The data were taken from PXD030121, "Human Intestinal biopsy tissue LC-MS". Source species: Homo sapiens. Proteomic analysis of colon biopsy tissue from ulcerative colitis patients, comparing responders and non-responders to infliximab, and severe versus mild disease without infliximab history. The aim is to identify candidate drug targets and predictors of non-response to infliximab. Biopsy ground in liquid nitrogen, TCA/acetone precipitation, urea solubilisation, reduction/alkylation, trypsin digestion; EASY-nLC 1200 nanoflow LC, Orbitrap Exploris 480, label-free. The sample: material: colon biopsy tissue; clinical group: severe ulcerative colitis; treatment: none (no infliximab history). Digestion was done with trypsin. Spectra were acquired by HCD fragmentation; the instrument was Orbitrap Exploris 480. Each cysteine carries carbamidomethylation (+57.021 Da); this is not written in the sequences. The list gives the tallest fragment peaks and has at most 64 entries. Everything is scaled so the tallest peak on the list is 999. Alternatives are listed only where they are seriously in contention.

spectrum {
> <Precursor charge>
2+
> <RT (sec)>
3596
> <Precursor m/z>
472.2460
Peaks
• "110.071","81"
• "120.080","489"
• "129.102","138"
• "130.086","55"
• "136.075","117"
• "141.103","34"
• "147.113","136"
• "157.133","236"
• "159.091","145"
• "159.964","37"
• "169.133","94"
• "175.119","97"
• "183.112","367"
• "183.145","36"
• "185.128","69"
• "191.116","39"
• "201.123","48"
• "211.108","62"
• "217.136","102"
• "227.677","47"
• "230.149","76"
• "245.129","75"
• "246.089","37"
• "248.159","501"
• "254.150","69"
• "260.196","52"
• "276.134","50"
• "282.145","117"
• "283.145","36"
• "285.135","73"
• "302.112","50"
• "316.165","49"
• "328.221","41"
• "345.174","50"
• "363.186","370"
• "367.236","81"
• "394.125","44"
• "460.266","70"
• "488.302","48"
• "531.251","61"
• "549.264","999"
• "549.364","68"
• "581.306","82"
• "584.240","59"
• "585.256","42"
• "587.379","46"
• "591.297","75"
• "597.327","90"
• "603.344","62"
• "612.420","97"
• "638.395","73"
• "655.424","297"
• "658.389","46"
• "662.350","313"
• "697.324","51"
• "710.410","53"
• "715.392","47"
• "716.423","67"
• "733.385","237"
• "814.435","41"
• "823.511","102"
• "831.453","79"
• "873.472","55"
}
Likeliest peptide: (-17.03)-QVALWDTK (prob. 99%)
PTMs: cyclisation to pyroglutamate on the N-terminus; Chemical formula: C44H66N10O13; Theoretical neutral mass: 942.4811 Da; Share of listed intensity explained: 56%; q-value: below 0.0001; From protein: Coronin-1A (CORO1A, P31146); Precursor neutral mass: 942.477 Da; Order not fixed by the main ion series: Q1-V2
Peak identities: 129.102: y(1)-H2O, 130.086: y(1)-NH3, 147.113: y(1), 157.133: int AL-CO, 159.091: imm W, 183.112: a(2), 185.128: int AL, 211.108: b(2), 230.149: y(2)-H2O, 248.159: y(2), 254.150: a(3), 282.145: b(3), 302.112: int WD, 345.174: y(3)-H2O, 363.186: y(3), 531.251: y(4)-H2O, 549.264: y(4), 581.306: b(5), 662.350: y(5), 733.385: y(6), 814.435: y(7)-H2O